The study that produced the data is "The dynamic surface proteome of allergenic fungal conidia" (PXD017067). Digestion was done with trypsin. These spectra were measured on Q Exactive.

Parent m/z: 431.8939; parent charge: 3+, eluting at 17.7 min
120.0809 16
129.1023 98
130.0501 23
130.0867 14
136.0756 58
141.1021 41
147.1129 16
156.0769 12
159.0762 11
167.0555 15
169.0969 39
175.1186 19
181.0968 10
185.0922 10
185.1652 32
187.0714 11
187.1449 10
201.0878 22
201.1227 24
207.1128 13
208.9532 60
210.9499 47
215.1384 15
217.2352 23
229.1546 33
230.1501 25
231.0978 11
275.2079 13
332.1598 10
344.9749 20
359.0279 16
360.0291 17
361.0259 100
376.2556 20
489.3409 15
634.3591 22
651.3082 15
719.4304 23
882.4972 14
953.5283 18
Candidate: GGEPAYTELTKK
Probability: 0.99
Calculated mass: 1292.6612 Da
Mass error: -1.1 ppm
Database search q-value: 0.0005
Matched peaks:
129.1023: y1-H2O
130.0867: y1-NH3
136.0756: imm Y
147.1129: y1
275.2079: y2
376.2556: y3
489.3409: y4
719.4304: y6
882.4972: y7
953.5283: y8